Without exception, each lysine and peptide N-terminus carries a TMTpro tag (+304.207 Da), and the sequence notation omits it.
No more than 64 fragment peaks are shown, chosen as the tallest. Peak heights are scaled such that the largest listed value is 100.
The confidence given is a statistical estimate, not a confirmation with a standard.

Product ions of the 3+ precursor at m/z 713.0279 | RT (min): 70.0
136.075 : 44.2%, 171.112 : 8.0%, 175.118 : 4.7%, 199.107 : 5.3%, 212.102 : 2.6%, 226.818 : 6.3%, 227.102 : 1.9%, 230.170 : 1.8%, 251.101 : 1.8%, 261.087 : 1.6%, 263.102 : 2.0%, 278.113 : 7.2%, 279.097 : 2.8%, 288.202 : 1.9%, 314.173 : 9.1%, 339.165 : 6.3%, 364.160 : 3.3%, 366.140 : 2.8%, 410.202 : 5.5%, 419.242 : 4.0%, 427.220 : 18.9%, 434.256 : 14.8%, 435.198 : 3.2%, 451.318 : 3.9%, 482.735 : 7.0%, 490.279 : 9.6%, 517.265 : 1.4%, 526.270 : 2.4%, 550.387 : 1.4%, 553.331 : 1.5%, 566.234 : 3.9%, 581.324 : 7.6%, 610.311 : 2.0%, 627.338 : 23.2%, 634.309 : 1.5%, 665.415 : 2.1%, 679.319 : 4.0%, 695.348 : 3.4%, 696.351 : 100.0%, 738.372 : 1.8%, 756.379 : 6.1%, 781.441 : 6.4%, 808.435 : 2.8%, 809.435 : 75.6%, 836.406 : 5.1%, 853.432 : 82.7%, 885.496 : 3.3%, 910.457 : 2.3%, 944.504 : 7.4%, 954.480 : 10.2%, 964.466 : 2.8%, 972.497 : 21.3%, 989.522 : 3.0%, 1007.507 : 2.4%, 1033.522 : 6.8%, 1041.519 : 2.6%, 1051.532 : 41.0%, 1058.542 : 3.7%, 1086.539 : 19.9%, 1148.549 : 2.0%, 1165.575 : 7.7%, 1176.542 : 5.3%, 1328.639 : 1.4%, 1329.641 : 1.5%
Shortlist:
1. EFDLYNPTPEHAMLR [confident, 99%]
Chemical formula: C90[13C]7H146N22[15N]2O28S
Theoretical neutral mass: 2136.0635 Da
Error: -0.7 ppm
Matched intensity: 90%
Bonds covered: 14 of 14
Organism: Bdellovibrio bacteriovorus
Observed mass: 2136.062 Da
Stretches of unproven order: none
Marked peaks:
imm(Y)	136.075
internal-PT-CO	171.112
y1	175.118
internal-PT	199.107
internal-NP	212.102
internal-PE	227.102
internal-FD	263.102
internal-YN	278.113
y2	288.202
y5²⁺	314.173
internal-PEH	364.160
internal-NPTP	410.202
y3	419.242
y7²⁺	427.220
b1	434.256
internal-PEHA	435.198
y4	490.279
y9-H2O²⁺	517.265
y9²⁺	526.270
a2	553.331
internal-PEHAM	566.234
b2	581.324
y5-NH3	610.311
y5	627.338
internal-PEHAML	679.319
b3	696.351
y6-H2O	738.372
y6	756.379
a4	781.441
b4	809.435
y7-NH3	836.406
y7	853.432
a5	944.504
y8	954.480
b5	972.497
y9-H2O	1033.522
y9	1051.532
a6	1058.542
b6	1086.539
y10-NH3	1148.549
y10	1165.575
y11	1328.639
y11 M+1	1329.641

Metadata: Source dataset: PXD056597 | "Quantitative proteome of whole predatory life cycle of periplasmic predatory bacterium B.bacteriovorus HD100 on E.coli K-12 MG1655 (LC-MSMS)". Sample species: Bdellovibrio bacteriovorus HD100. Conditions of this sample: strain: HD100 and K-12 MG1655; material: cell pellet; genotype: wild type; medium: Ca/HEPES buffer. enzyme=trypsin. Instrument for these spectra: Orbitrap Fusion Lumos.